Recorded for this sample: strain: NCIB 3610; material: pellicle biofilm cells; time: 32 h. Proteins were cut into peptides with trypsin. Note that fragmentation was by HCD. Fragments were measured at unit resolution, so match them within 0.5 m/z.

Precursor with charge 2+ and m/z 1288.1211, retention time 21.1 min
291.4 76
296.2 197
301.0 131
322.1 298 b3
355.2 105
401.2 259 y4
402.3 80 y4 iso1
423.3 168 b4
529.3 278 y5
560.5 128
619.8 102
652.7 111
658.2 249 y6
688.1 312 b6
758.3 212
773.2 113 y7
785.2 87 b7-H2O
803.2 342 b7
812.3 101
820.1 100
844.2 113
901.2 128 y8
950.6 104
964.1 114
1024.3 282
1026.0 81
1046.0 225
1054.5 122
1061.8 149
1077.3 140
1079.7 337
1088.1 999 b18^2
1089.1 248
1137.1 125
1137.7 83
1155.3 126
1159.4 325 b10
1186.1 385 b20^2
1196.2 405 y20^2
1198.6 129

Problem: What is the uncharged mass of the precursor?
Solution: 2574.228 Da; that is (m/z − 1.00728) times 2.

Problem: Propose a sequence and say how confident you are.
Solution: IAHTHQDLQDEEKEQDEKPVVS (near certain, 99%)

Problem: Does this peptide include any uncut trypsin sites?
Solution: Missed after K13; count 1.

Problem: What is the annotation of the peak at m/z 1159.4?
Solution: The annotation at m/z 1159.4 is b10, which stands for the first 10 residues (IAHTHQDLQD), charge 1+.

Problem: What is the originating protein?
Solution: Uncharacterized protein YpjQ (ypjQ, P54173), residues 156 to 177.